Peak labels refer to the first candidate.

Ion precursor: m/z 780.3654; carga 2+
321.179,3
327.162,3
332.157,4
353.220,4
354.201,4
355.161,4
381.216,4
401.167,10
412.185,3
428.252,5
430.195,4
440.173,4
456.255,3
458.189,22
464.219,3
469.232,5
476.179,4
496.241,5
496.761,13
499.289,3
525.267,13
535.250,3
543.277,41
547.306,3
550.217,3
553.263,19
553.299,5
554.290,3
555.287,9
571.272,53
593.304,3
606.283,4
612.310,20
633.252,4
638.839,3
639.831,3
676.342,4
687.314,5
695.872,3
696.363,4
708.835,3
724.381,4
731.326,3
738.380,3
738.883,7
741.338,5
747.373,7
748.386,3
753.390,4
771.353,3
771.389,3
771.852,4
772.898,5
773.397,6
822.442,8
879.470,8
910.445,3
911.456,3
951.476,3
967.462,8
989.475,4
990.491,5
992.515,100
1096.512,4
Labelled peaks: 332.16 b3-H2O | 464.22 b4 | 547.31 y4 | 633.25 b6-NH3 | 676.34 y5 | 687.31 y11++ | 747.37 y6 | 771.35 parent-H2O++ | 771.85 parent-NH3++ | 910.45 y7 | 911.46 y7 iso1 | 967.46 y8 | 1096.51 y9
Call: VSYNEGYAEQMLR, 90%
Modified residues: none; Elemental formula: C67H102N18O23S; Precursor error: +4.9 ppm; Cleavages seen: 7 of 12; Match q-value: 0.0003

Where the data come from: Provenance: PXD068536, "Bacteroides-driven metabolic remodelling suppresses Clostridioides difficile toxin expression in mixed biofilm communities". The biological material was derived from Phocaeicola dorei CL02T00C15. Cleavage enzyme: trypsin. Acquired on timsTOF Pro.